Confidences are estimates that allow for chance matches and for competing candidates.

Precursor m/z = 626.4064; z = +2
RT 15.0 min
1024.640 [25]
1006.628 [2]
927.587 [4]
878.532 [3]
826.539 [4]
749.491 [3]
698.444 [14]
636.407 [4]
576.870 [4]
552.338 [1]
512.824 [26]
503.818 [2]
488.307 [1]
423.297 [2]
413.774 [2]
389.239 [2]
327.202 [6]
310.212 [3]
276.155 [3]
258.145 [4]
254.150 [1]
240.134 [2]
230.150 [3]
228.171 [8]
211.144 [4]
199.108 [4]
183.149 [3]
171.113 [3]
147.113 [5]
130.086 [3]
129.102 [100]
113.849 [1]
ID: VKPTKPLVIEK
Reliability: 99%
Precursor mass error: +1.6 ppm | Bond coverage: 9 of 10 | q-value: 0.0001 | Protein: Elongation factor 1-alpha (tuf, O27132) | Location: 372-382 | Protein's organism: Methanothermobacter thermautotrophicus | Measured neutral mass: 1250.798 Da | Residues the ladder does not order: P6-L7
Peak annotations: 129.102 -> y1-H2O, 130.086 -> y1-NH3, 147.113 -> y1, 171.113 -> internal-PT-CO, 199.108 -> internal-PT, 211.144 -> b2-NH3, 228.171 -> b2, 230.150 -> internal-TK, 258.145 -> y2-H2O, 276.155 -> y2, 310.212 -> internal-PLV, 327.202 -> internal-KPT, 389.239 -> y3, 413.774 -> y7^2, 423.297 -> internal-PLVI, 488.307 -> y4, 503.818 -> y9-H2O^2, 512.824 -> y9^2, 552.338 -> internal-PLVIE, 576.870 -> y10^2, 636.407 -> internal-PTKPLV, 698.444 -> y6, 826.539 -> y7, 927.587 -> y8, 1006.628 -> y9-H2O, 1024.640 -> y9

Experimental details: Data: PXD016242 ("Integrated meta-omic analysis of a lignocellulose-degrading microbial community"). Sample details: organism: SEM1b microbial consortium (Ruminiclostridium thermocellum, Coprothermobacter proteolyticus, Methanothermobacter thermautotrophicus and others); material: cells from culture; medium: spruce cellulose medium; time: 23 h. Digestion enzyme: trypsin. Acquired on Q Exactive with HCD.